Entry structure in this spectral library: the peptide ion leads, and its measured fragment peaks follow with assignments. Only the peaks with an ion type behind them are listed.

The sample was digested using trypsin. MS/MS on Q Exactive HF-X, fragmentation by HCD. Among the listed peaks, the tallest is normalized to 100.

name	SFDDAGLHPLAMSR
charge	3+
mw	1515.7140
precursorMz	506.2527
#            Mass         rel. int.    assignment
---------------------------------------------------
1            110.073      26           imm(H)
2            120.083      55           imm(F)
3            159.079      18           internal-DA-CO
4            175.122      7            y1
5            187.074      20           internal-DA
6            207.116      100          a2
7            235.110      12           b2
8            308.176      5            internal-GLH
9            337.690      5            y6²⁺
10           359.125      9            internal-DDAG
11           397.218      5            y7-H2O²⁺
12           406.222      14           y7²⁺
13           464.234      5            y4
14           491.274      5            y9²⁺
15           526.794      14           y10²⁺
16           584.309      9            y11²⁺
17           641.823      23           y12²⁺
18           674.375      65           y6
19           811.435      15           y7
Confidence: secure

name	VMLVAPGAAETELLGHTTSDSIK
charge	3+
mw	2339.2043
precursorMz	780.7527
#            Mass         rel. int.    assignment
---------------------------------------------------
1            129.104      6            y1-H2O
2            147.115      10           y1
3            185.168      12           internal-LV-CO
4            201.090      8            internal-AE
5            203.124      47           a2
6            213.163      14           internal-LV
7            217.140      5            internal-ML-CO
8            226.122      9            internal-APG
9            231.120      76           b2
10           245.136      9            internal-ML
11           284.201      8            internal-LVA
12           297.160      11           internal-APGA
13           344.205      56           b3
14           347.234      10           y3
15           426.203      9            internal-PGAAE
16           443.278      9            b4
17           751.390      9            y7
18           801.417      6            y15²⁺
19           865.446      8            y17²⁺
20           888.454      8            y8
21           904.970      10           y18-H2O²⁺
22           913.974      100          y18²⁺
23           940.491      6            y19-H2O²⁺
24           945.477      24           y9
25           949.493      41           y19²⁺
26           999.029      9            y20²⁺
27           1055.565     5            y21²⁺
28           1058.561     12           y10
29           1171.648     7            y11
30           1300.690     5            y12
31           1401.739     8            y13
Confidence: secure